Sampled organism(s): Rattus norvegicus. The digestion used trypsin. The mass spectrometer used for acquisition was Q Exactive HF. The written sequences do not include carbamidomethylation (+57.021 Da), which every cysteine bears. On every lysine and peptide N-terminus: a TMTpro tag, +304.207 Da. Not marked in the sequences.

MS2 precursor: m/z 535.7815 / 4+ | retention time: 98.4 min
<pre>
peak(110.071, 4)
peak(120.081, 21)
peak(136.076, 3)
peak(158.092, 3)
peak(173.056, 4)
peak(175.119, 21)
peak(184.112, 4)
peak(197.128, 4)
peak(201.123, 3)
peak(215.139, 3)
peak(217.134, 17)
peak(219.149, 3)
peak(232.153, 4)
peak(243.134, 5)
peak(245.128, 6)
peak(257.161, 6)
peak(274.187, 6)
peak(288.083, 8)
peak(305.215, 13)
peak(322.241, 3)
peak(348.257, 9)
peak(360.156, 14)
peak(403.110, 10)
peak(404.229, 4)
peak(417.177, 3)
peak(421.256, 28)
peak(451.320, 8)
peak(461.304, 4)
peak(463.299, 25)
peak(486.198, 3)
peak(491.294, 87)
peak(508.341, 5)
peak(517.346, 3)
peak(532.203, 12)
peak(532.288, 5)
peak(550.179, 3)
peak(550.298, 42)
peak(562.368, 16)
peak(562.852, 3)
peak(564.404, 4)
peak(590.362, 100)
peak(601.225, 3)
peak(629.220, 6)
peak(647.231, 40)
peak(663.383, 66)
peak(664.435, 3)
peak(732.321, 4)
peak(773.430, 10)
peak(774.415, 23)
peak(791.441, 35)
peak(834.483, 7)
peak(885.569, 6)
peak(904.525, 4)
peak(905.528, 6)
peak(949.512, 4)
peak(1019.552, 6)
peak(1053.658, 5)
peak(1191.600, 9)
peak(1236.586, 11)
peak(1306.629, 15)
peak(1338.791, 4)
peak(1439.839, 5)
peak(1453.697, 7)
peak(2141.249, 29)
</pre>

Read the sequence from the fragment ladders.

The precursor, m/z 535.7815 with charge state 4+, has neutral mass 2139.097 Da.

y ions in order from the C-terminus, measured from water plus a proton (19.018):
y1 175.119: +156.101 = R
y2 274.187: +99.068 = V
y3 421.256: +147.069 = F
y4 550.298: +129.042 = E
y5 663.383: +113.085 = L/I
y6 791.441: +128.058 = Q
y7 904.525: +113.084 = L/I
y8 1019.552: +115.027 = D
y10 1191.600: +172.048 = a mass that would fit D + G
y11 1306.629: +115.029 = D
y12 1453.697: +147.068 = F
MH+ minus the last y ion: 686.41 = an unresolved gap

b series, read from the N-terminus, beginning at a proton (1.007):
b1 491.294: +490.287 = W with the terminal +304.21
b2 590.362: +99.068 = V
b4 834.483: +244.121 = a mass that would fit F + P, or L/I + M
b5 949.512: +115.029 = D
b? 1236.586: +287.074 = an unresolved gap

Across the two ladders, b 590.362 to the complement of y 1453.697: 97.05 = P

So far the sequence reads WVPFD{172.048}DLQLEFVR, with masses in place of the unread parts. Each L may be isoleucine.

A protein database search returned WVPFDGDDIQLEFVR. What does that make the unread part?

GD accounts for the 172.048 gap (calc. 172.048).
The peptide's calculated mass is 2139.096 Da.

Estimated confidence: 99%
Fragment ions: 175.119 y1 | 274.187 y2 | 421.256 y3 | 550.298 y4 | 663.383 y5 | 791.441 y6 | 904.525 y7 | 1019.552 y8 | 1191.600 y10 | 1306.629 y11 | 1453.697 y12 | 491.294 b1 | 590.362 b2 | 834.483 b4 | 949.512 b5 | 1236.586 b8 | 158.092 y1-NH3 | 257.161 y2-NH3 | 404.229 y3-NH3 | 532.288 y4-H2O | 773.430 y6-H2O | 774.415 y6-NH3 | 463.299 a1 | 562.368 a2 | 173.056 int. DG | 197.128 int. VP | 215.139 int. LE-CO | 217.134 int. PF-CO | 243.134 int. LE | 245.128 int. PF | 288.083 int. DGD | 360.156 int. PFD | 403.110 int. DGDD | 417.177 int. PFDG | 532.203 int. PFDGD | 647.231 int. PFDGDD | 120.081 imm. F | 305.215 intact tag